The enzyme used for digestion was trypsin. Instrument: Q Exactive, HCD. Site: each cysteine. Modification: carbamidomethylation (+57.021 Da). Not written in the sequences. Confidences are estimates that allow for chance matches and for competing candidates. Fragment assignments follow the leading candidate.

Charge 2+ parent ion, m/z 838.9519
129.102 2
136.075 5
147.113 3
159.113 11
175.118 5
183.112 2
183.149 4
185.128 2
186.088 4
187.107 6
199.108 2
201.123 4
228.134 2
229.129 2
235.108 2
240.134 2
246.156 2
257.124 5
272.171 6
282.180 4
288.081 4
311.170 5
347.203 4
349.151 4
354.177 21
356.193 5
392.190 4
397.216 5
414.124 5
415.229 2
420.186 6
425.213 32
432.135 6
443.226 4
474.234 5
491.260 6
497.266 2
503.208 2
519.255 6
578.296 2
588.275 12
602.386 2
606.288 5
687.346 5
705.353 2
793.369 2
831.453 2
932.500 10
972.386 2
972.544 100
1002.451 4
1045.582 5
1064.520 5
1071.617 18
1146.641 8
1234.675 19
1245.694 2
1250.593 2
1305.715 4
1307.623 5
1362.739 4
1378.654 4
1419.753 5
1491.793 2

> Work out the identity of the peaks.
136.075 -> Imm-Y, 159.113 -> a2, 175.118 -> y1, 183.112 -> int. TV-H2O, 186.088 -> int. AGG, 187.107 -> b2, 201.123 -> int. TV, 228.134 -> int. VAG, 229.129 -> y2-NH3, 235.108 -> int. AY, 240.134 -> b3-H2O, 246.156 -> y2, 257.124 -> int. AGGA, 347.203 -> y3, 349.151 -> int. GGAY, 354.177 -> b5-H2O, 415.229 -> a6, 425.213 -> b6-H2O, 443.226 -> b6, 578.296 -> a7, 588.275 -> b7-H2O, 606.288 -> b7, 687.346 -> b8-H2O, 705.353 -> b8, 972.544 -> y10, 1071.617 -> y11, 1234.675 -> y12, 1305.715 -> y13, 1362.739 -> y14, 1419.753 -> y15

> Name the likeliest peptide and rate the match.
1. SVAGGAYVPSTVAAVTAR (prob. 0.99)

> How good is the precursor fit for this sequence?
Error -0.1 ppm vs. calculated m/z 838.9519.